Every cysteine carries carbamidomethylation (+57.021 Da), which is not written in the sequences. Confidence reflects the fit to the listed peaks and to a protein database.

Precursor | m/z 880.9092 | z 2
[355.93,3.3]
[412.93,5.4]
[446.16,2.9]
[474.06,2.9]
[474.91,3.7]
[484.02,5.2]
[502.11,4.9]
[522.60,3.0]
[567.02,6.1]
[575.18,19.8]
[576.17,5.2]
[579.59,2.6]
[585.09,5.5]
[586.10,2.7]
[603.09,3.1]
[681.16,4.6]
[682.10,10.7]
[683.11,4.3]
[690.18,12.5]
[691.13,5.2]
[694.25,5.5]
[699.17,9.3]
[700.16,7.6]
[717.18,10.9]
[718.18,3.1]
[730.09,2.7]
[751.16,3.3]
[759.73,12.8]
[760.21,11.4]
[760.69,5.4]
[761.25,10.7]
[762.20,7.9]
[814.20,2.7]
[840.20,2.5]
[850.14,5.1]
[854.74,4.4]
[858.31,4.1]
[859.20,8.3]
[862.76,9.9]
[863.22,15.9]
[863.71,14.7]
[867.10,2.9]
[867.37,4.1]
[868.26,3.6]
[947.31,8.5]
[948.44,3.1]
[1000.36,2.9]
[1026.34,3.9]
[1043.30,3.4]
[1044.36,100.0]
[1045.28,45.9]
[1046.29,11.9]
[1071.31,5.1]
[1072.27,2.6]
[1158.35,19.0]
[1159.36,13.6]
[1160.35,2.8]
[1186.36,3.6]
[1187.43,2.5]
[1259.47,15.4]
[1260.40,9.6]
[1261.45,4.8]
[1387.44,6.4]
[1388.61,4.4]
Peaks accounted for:
y(4)	446.16
b(5)-H2O	484.02
b(5)	502.11
y(10)++	522.60
y(5)	575.18
y(5) 13C	576.17
b(6)-H2O	585.09
b(6)	603.09
y(6)	690.18
y(6) 13C	691.13
y(14)++	694.25
b(7)-H2O	699.17
b(7)	717.18
b(7) 13C	718.18
y(15)++	759.73
y(7)	761.25
b(8)	814.20
y(8)-H2O	858.31
y(8)-NH3	859.20
b(9)-H2O	867.37
y(9)	947.31
y(9) 13C	948.44
b(10)	1000.36
y(10)-H2O	1026.34
y(10)	1044.36
y(10) 13C	1045.28
b(11)	1071.31
b(11) 13C	1072.27
y(11)	1158.35
y(11) 13C	1159.36
b(12)	1186.36
b(12) 13C	1187.43
y(12)	1259.47
y(12) 13C	1260.40
y(14)	1387.44
y(14) 13C	1388.61
Leading candidate: EIMGATNPAN[Deamidated]ADEGTIR
Estimated confidence: fairly confident
Mods: deamidation on N10
Explained intensity: 70%
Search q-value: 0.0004
Observed mass: 1759.804 Da
Order not shown by the fragments: E1-I2, G4-A5, A9-N10, G14-R17

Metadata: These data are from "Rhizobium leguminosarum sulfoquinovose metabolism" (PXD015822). The sample derives from Rhizobium cf. leguminosarum. Recorded for this sample: material: whole cell lysate; treatment: sulfoquinovose. The proteins were cleaved with trypsin. Spectra were recorded on LTQ Orbitrap Elite using CID fragmentation. Fragments were measured at unit resolution, so match them within 0.5 m/z.